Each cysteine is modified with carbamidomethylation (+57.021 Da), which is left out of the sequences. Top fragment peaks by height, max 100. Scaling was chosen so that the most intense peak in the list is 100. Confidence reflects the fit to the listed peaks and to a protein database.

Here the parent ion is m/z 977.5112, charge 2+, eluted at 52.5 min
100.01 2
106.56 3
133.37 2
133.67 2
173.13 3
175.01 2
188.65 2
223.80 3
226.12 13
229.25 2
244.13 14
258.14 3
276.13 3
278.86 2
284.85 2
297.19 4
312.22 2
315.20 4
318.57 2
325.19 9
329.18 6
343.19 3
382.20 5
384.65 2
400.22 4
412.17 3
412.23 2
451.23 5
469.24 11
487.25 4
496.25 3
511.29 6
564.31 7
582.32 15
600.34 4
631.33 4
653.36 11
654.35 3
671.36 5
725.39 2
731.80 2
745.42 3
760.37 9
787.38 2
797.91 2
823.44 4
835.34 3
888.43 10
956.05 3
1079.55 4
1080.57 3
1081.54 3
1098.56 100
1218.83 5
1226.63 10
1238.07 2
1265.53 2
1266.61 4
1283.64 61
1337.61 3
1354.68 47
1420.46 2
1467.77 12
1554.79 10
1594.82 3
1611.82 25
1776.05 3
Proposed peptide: AATVGSLAGQPLQERAQAW
Reliability: very high
Modified residues: none
Formula: C85H136N26O27
Calculated monoisotopic mass: 1953.0068 Da
Precursor mass error: +0.5 ppm
Share of listed intensity explained: 79%
Backbone bonds with an ion: 12 of 18
From protein: Apolipoprotein E (APOE, P02649)
Neutral mass: 1953.008 Da
Order not shown by the fragments: A1-T3, P11-L12, R15-Q17, A18-W19
Peak annotations: 276.13 y2, 631.33 y5, 760.37 y6, 888.43 y7, 1098.56 y9, 1226.63 y10, 1283.64 y11, 1354.68 y12, 1467.77 y13, 1554.79 y14, 1611.82 y15, 244.13 b3, 343.19 b4, 400.22 b5, 487.25 b6, 600.34 b7, 671.36 b8, 1080.57 y9-18, 1081.54 y9-17, 1266.61 y11-17, 725.39 y13-18^2+, 797.91 y15-17^2+, 226.12 b3-18, 325.19 b4-18, 382.20 b5-18, 469.24 b6-18, 582.32 b7-18, 653.36 b8-18, 315.20 a4, 329.18 int(ATVG)

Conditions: Species sampled: Homo sapiens. How were the ions fragmented? By HCD.